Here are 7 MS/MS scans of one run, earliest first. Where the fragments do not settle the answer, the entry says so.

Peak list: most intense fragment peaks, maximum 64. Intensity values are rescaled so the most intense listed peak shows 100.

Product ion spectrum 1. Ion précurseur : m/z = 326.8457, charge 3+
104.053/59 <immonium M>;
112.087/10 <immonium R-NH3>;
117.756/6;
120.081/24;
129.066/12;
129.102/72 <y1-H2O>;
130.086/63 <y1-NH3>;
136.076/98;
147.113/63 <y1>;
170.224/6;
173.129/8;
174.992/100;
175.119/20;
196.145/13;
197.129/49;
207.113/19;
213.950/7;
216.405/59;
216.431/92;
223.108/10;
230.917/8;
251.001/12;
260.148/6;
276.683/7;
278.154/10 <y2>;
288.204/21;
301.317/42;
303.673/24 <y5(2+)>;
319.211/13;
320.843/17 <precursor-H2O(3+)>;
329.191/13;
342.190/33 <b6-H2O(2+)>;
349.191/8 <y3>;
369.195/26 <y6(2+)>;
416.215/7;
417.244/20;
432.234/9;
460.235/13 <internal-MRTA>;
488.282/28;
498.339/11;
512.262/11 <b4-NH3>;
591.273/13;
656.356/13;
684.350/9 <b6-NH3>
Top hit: QIMRTAMK (95%)
Chemical formula: C40H75N13O11S2
Calculated monoisotopic mass: 977.5150 Da
Mass error: +0.2 ppm
Bond coverage: 5 of 7
Species: Mus musculus
Neutral mass: 977.515 Da

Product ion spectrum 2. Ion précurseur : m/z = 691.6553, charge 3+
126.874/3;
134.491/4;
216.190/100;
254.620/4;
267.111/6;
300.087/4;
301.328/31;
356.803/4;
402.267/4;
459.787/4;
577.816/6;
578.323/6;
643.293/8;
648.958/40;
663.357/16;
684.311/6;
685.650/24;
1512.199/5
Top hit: no peptide assigned
Neutral mass: 2071.944 Da

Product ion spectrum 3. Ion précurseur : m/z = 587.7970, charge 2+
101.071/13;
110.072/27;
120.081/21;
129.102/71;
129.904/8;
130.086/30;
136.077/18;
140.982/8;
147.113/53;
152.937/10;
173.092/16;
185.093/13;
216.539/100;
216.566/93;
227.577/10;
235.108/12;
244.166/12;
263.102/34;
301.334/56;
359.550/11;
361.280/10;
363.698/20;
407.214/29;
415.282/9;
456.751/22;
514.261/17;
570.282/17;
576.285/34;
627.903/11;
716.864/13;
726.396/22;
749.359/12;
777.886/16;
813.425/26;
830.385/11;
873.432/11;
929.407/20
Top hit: no reliable match
Neutral mass: 1173.579 Da

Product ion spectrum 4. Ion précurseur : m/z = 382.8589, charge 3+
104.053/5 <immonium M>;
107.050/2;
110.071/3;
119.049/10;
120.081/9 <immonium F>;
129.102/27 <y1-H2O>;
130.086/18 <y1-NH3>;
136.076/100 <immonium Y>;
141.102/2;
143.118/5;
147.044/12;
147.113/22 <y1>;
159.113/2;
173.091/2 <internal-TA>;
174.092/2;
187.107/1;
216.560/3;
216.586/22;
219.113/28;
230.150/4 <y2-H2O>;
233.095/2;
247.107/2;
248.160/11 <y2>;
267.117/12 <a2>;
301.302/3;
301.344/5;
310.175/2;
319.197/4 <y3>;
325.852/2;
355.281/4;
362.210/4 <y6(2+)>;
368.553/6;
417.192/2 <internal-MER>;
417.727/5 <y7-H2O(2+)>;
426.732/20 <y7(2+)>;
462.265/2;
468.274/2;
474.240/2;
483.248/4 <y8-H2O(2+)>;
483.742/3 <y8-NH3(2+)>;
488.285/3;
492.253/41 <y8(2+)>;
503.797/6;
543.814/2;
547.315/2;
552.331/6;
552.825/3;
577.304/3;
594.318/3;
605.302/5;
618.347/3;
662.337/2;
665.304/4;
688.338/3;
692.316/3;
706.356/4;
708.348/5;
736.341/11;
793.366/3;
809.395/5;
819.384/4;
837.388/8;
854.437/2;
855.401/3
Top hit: YMERFTATK (95%)
Chemical formula: C51H79N13O15S
Calculated monoisotopic mass: 1145.5539 Da
Mass error: +0.8 ppm
Bond coverage: 6 of 8
Species: Mus musculus
Neutral mass: 1145.555 Da

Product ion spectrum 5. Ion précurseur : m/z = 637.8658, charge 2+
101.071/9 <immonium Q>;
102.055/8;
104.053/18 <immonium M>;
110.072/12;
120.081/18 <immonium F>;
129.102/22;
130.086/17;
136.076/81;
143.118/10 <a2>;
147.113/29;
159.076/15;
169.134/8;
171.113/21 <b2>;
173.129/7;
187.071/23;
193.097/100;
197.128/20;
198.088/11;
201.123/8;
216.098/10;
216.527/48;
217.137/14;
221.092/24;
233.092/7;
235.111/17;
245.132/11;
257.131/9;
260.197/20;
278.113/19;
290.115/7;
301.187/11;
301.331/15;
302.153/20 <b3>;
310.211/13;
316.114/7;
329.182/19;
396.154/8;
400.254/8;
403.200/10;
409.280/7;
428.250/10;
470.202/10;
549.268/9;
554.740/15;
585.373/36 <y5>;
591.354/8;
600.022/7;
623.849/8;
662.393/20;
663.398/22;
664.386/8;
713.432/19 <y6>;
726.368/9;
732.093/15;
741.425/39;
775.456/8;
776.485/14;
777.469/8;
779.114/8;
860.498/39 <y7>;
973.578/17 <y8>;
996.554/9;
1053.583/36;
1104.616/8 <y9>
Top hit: VAMLFQPTVLR (80%); none of these (20%)
Neutral mass: 1273.717 Da

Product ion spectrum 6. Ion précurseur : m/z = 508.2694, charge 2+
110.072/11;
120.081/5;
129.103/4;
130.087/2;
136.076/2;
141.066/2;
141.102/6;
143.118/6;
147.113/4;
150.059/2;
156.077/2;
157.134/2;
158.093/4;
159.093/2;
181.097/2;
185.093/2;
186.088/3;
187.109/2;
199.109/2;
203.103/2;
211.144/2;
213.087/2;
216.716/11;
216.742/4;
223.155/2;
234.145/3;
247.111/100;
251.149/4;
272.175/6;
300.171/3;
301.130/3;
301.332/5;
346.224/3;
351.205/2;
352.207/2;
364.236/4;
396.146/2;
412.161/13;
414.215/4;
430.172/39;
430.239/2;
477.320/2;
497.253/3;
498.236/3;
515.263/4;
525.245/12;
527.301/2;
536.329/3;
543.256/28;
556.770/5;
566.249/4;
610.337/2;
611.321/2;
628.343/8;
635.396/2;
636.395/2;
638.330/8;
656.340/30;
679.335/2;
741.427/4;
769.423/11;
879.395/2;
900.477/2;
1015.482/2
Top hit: unassigned
Neutral mass: 1014.524 Da

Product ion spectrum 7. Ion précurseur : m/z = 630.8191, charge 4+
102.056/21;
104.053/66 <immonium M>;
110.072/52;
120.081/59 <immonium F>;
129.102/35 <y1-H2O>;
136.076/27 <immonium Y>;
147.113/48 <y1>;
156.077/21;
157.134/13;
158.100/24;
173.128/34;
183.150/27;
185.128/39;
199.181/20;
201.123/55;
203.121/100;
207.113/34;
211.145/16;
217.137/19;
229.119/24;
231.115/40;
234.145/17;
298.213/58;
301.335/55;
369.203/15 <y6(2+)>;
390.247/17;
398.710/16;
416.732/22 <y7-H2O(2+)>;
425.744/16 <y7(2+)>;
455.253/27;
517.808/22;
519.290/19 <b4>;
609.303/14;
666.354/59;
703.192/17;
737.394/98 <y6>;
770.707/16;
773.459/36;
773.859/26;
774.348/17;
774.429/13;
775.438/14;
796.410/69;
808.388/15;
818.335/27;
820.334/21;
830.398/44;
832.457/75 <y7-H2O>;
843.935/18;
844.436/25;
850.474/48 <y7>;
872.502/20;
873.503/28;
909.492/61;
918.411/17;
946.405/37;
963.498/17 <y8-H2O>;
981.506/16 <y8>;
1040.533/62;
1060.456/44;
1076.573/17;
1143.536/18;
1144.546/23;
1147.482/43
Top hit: YINKNGGQSPYFIGMLISM[Oxidation]DKK (35%); none of these (65%)
Neutral mass: 2519.247 Da

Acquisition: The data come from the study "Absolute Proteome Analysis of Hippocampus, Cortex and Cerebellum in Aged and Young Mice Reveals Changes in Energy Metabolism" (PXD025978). Taxonomy: Mus musculus. Experimental condition: strain: C57BL/10J; extract: SDS lysate, MED FASP LysC and trypsin digest. Digest: trypsin. Measured on Q Exactive HF (HCD).